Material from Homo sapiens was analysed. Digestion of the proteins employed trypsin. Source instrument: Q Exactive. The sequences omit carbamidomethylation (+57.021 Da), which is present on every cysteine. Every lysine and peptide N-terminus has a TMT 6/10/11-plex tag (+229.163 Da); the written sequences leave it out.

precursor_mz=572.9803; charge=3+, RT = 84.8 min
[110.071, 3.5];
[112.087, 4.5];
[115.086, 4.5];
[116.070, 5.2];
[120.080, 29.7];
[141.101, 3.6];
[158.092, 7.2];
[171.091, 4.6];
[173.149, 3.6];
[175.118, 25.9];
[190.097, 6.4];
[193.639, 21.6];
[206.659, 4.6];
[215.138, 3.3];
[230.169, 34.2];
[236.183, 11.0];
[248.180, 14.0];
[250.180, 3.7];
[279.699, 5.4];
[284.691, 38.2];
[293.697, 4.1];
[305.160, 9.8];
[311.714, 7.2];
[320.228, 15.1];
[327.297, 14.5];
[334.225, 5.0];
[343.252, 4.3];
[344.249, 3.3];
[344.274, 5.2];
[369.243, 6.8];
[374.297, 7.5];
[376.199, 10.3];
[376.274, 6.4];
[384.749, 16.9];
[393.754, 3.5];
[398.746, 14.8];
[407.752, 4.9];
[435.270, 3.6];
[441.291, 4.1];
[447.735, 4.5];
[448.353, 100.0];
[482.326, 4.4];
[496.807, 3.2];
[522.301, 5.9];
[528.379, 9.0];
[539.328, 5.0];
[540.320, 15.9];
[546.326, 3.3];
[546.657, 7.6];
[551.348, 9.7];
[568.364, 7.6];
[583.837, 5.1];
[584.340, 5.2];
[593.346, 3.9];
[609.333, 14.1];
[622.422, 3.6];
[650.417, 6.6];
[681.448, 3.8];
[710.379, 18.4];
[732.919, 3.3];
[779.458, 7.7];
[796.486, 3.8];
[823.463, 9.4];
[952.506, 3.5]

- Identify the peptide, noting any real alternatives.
  RLS[+79.9663]VELTSSLFR
Assignment confidence: very strong, 99%
Other candidates: nothing close

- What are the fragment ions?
  284.691 [b(3)-H3PO4 2+], 230.169 [cleaved tag], 120.080 [immonium F], 175.118 [y(1)], 193.639 [b(1) 2+], 710.379 [y(6)], 540.320 [precursor-H3PO4 3+], 398.746 [b(5)-H3PO4 2+], 609.333 [y(5)], 305.160 [y(2)-NH3], 823.463 [y(7)], 158.092 [y(1)-NH3], 522.301 [y(4)], 334.225 [b(4)-H3PO4 2+], 112.087 [immonium R-NH3], 447.735 [b(5) 2+], 482.326 [b(2)-NH3], 796.486 [b(5)-H3PO4], 250.180 [b(2) 2+], 435.270 [y(3)], 952.506 [y(8)]

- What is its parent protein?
  Catenin beta-1 (CTNNB1, P35222), residues 673 to 684.

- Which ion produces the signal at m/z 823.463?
  The ion y(7) accounts for m/z 823.463: the last 7 residues (LTSSLFR), charge 1+.

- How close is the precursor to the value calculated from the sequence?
  The theoretical value, m/z 572.9798, yields a relative error of +1.0 ppm.

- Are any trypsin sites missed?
  The sequence shows 1: after R1.